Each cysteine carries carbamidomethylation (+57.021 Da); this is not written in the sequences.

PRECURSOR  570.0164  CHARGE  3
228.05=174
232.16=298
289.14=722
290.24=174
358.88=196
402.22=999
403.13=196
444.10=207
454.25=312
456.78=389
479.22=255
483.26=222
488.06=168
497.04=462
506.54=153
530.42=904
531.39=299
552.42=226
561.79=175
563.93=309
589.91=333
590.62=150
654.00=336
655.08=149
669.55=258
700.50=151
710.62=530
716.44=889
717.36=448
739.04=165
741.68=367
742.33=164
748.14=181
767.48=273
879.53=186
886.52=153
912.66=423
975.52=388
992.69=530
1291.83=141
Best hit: LLVKPGITGLWQIGGR (confident, 99%)
Calculated monoisotopic mass: 1707.0196 Da | Precursor mass error: +4.6 ppm | Share of listed intensity explained: 72% | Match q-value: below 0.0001 | Neutral mass: 1707.027 Da
Assignments: b4++ = 228.05; y2 = 232.16; y3 = 289.14; y6++ = 358.88; y4 = 402.22; y4 isotope = 403.13; y8++ = 444.10; b4 = 454.25; b10-H2O++ = 488.06; b10++ = 497.04; y5 = 530.42; y5 isotope = 531.39; p-H2O+++ = 563.93; b11++ = 589.91; b12++ = 654.00; b13++ = 710.62; y6 = 716.44; y6 isotope = 717.36; b14++ = 739.04; y14++ = 741.68; b15++ = 767.48; b9 = 879.53; y8 = 886.52; b10 = 992.69

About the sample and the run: Sample organism: Cutibacterium granulosum DSM 20700. Digestion enzyme: trypsin. How were the spectra acquired? On Orbitrap Fusion Lumos, using CID. MS2 resolution: low (0.5 m/z tolerance).